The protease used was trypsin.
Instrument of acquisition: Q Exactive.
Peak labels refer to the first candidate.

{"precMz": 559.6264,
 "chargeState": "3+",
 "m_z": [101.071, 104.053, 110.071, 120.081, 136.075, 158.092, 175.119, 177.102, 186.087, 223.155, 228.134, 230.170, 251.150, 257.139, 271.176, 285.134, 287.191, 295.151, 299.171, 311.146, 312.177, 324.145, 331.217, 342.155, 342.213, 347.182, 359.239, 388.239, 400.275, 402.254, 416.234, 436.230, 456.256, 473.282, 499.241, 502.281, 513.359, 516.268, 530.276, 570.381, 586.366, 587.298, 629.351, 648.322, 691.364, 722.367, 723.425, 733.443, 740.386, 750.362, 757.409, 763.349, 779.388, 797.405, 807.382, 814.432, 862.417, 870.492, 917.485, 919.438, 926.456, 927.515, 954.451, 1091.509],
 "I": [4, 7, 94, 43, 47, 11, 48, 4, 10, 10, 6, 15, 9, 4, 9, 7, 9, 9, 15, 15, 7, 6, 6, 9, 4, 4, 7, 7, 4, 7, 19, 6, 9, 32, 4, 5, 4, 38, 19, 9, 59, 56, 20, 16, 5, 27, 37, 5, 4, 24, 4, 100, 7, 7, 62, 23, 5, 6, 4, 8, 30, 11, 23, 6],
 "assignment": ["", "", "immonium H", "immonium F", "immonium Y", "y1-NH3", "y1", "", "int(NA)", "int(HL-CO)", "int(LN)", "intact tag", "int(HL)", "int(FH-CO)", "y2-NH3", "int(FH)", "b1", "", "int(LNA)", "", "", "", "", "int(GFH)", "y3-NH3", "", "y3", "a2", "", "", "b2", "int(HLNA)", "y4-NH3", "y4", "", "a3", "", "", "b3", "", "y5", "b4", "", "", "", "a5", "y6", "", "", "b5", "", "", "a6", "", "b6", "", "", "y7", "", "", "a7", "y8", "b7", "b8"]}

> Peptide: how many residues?
Peptide length = 13 residues.

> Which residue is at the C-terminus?
R (arginine).

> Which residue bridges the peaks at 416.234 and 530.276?
The residue matching the gap of 114.042 is asparagine (N), residue mass 114.043.

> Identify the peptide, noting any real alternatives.
(tmt)-GENGYGFHLNAIR
How sure: very high

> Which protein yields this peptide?
Na(+)/H(+) exchange regulatory cofactor NHE-RF3 (PDZK1, Q5T2W1), residues 384 to 396; it is shared, with other genes numbering 1.

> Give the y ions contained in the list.
y1, y3, y4, y5, y6, y7 and y8.

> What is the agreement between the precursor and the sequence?
Against the calculated m/z of 559.6284, the error is -3.6 ppm.